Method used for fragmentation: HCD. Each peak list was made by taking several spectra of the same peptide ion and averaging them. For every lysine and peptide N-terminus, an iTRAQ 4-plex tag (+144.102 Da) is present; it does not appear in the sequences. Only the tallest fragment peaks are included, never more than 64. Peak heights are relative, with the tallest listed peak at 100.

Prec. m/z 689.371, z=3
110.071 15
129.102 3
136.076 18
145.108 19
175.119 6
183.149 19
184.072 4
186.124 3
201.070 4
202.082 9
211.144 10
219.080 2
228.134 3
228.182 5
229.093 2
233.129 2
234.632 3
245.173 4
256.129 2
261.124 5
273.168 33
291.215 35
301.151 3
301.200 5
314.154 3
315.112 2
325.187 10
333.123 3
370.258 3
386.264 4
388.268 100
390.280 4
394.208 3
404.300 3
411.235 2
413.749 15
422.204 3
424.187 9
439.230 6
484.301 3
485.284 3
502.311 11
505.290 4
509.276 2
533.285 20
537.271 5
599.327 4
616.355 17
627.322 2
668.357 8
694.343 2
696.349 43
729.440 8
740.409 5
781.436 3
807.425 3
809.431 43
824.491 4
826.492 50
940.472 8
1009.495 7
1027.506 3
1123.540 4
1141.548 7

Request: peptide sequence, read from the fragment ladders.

Neutral precursor mass: 2065.091 Da, from m/z 689.371 at charge 3+.

Starting from water plus a proton (19.018), the y series reads from the C-terminus:
y1 291.215: +272.197 = K(+144.10)
y2 388.268: +97.053 = P
y3 502.311: +114.043 = N
y4 616.355: +114.044 = N
y5 729.440: +113.085 = L/I
y6 826.492: +97.052 = P
From the final y ion to the full peptide (MH+): 1239.61 = a gap, not read here

Reading the b ions from the N-terminus, with a proton (1.007) as the start:
b1 273.168: +272.161 = Q with the terminal +144.10
b3 533.285: +260.117 = possibly L/I + M(+15.99), or P + Y (order not shown)
b4 696.349: +163.064 = Y
b5 809.431: +113.082 = L/I
b6 940.472: +131.041 = M
b7 1027.506: +87.034 = S
b8 1141.548: +114.042 = N

Across the two ladders, b 1141.548 to the complement of y 826.492: 99.07 = V

Result: Q(260.117 Da)YLMSNVPLNNPK, incomplete where a mass is shown. L stands for leucine or isoleucine, which have the same mass.

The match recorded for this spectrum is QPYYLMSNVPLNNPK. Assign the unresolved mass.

PY accounts for the 260.117 gap (calc. 260.116).
Its calculated mass is 2065.091 Da, and the precursor gives 2065.091.

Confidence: secure
Assigned peaks: immonium Y = 136.08 | cleaved tag = 145.11 | PL-28 internal = 183.15 | SN-18 internal = 184.07 | y2-17(2+) = 186.12 | MS-18 internal = 201.07 | SN internal = 202.08 | PL internal = 211.14 | MS internal = 219.08 | LN internal = 228.13 | NN internal = 229.09 | PY-28 internal = 233.13 | a1 = 245.17 | PY internal = 261.12 | b1 = 273.17 | y1 = 291.22 | SNV internal = 301.15 | MSN-18 internal = 315.11 | PLN internal = 325.19 | MSN internal = 333.12 | y2-18 = 370.26 | y2 = 388.27 | y6(2+) = 413.75 | PYY internal = 424.19 | PLNN internal = 439.23 | y3-18 = 484.30 | y3-17 = 485.28 | y3 = 502.31 | a3 = 505.29 | b3 = 533.29 | PYYL internal = 537.27 | y4-17 = 599.33 | y4 = 616.36 | a4 = 668.36 | b4 = 696.35 | y5 = 729.44 | a5 = 781.44 | b5 = 809.43 | y6 = 826.49 | b6 = 940.47 | b7-18 = 1009.50 | b7 = 1027.51 | b8-18 = 1123.54 | b8 = 1141.55